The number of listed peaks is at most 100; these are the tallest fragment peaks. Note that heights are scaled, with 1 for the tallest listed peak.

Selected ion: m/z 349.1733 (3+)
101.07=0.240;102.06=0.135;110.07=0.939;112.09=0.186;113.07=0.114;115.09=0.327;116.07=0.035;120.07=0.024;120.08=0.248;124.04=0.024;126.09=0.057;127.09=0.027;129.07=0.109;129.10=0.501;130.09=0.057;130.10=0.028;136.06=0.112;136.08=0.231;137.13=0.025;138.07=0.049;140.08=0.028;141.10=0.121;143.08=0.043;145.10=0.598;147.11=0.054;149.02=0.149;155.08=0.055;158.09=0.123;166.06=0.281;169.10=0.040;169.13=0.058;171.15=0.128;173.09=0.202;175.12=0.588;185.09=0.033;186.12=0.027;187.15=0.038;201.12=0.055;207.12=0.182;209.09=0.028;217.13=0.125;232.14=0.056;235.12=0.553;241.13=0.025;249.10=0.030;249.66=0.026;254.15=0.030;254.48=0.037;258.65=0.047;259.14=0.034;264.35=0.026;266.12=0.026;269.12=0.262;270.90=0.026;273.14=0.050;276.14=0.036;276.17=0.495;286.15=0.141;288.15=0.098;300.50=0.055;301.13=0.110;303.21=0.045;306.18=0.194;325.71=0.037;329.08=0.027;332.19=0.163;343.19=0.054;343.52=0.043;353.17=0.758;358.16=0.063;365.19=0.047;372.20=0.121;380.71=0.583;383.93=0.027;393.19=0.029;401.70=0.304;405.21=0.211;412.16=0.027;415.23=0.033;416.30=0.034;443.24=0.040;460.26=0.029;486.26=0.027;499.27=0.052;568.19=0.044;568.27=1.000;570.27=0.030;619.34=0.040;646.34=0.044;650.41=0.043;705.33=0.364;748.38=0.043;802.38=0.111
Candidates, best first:
* TAAPHYETR - 99%
Modified residues: none; Molecular formula: C45H68N14O15; Monoisotopic mass: 1044.4989 Da; Cleavages seen: 7 of 8; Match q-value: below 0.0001; Protein: DUF8032 domain-containing protein (NCU02644, V5IQU8); Residues: 708-716; Species: Neurospora crassa; Residues the ladder does not order: T1-A2
Fragment annotation: E immonium = 102.06, H immonium = 110.07, R-NH3 immonium = 112.09, int. AA-CO = 115.09, Y immonium = 136.08, int. AP-CO = 141.10, int. AA = 143.08, a2 = 145.10, b2-H2O = 155.08, y1-NH3 = 158.09, int. AP = 169.10, b2 = 173.09, y1 = 175.12, int. PH-CO = 207.12, int. PH = 235.12, y2-NH3 = 259.14, int. HY-CO = 273.14, y2 = 276.17, int. HY = 301.13, y5^2 = 353.17, y6^2 = 401.70, y3 = 405.21, y4 = 568.27, y5 = 705.33, y6 = 802.38

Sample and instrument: Source species: Neurospora crassa. Sample details: strain: FGSC 2489; genotype: wild type; medium: Vogel's salts, pre-grown on 2% sucrose; treatment: D-xylose; dose: 2 mM; time: 2 minute. Peptides were generated by digestion with trypsin. Tandem mass spectra were obtained on Q Exactive.